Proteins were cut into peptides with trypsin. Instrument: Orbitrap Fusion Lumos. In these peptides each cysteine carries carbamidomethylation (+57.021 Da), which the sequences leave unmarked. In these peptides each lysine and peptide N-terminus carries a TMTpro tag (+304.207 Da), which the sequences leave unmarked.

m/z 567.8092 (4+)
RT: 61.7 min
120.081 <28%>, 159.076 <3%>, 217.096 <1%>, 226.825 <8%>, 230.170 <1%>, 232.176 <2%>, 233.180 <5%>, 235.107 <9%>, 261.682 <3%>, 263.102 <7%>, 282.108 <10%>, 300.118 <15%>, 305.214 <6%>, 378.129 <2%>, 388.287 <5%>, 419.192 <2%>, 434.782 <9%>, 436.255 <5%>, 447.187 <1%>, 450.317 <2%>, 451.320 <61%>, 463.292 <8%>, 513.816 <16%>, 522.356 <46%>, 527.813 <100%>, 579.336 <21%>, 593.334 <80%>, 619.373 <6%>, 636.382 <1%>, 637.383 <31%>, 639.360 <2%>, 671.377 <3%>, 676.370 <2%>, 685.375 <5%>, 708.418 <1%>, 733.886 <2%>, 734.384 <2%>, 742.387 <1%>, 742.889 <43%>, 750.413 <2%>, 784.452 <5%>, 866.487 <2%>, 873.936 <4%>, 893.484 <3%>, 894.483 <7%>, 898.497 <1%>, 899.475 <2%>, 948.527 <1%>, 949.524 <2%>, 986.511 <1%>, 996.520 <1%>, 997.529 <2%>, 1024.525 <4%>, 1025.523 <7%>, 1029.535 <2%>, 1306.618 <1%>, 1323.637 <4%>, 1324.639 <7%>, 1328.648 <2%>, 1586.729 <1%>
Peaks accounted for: 527.813 b4++, 593.334 b5++, 451.320 y1+, 522.356 y2+, 742.889 b8++, 637.383 y3+, 120.081 F immonium, 300.118 internal PSD, 282.108 internal PSD-H2O, 434.782 b2++, 235.107 internal DF-CO, 463.292 b3++, 263.102 internal DF, 305.214 intact tag, 619.373 y3-H2O+, 436.255 b1+, 685.375 b7++, 784.452 y4+, 873.936 b10++, 261.682 y2++, 734.384 b8-H2O++ isotope, 733.886 b8-H2O++, 899.475 y5+, 676.370 b7-H2O++, 378.129 internal DFD, 750.413 internal KGEM, 447.187 internal PSDF, 986.511 y6+
Putative peptide: MKGEMPSDFDAK
Posterior probability: 0.99
Also possible: -
Formula: C81[13C]21H165N17[15N]6O29S2 | Error: -1.5 ppm | Cleavages seen: 11 of 11 | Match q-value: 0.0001 | Residues whose order the peaks leave open: none